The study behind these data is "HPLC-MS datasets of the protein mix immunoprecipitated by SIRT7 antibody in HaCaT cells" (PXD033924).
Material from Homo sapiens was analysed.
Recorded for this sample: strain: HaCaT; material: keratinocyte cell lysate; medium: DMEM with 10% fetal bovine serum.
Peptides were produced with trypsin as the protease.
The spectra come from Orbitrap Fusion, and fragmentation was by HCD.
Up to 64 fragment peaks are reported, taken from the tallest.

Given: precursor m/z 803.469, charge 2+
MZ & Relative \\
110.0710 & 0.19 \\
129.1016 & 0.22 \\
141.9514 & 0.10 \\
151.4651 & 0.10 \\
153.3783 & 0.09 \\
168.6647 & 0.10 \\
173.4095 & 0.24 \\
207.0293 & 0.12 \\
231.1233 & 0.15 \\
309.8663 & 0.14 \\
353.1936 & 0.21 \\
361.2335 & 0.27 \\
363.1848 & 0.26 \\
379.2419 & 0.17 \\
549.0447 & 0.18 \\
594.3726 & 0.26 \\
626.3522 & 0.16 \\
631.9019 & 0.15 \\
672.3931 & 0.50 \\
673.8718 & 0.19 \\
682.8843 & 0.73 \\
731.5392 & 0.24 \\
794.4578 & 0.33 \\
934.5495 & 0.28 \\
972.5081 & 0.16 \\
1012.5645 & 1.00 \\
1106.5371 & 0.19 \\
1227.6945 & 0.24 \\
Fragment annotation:
m/z 363.1848: y(3) +SEK
m/z 672.3931: y(6) +PLV
m/z 1012.5645: y(10)
m/z 1227.6945: y(12) +SK
m/z 682.8843: y(13)^2 +H
m/z 379.2419: b(3) +IKH
m/z 594.3726: b(5) +SK
m/z 934.5495: b(9)
m/z 129.1016: y(1)-H2O
m/z 673.8718: y(13)-H2O^2
m/z 361.2335: b(3)-H2O
m/z 794.4578: precursor-H2O^2
m/z 353.1936: internal KHS
m/z 110.0710: H immonium
Proposed sequence: IKHSKPGSVPLVSEK [90%]
Elemental formula: C72H124N20O21 | Calculated mass: 1604.9250 Da | Share of listed intensity explained: 70% | Taxon: Homo sapiens | Residues whose order the peaks leave open: I1-K2, S4-K5, P6-V9, P10-V12, S13-K15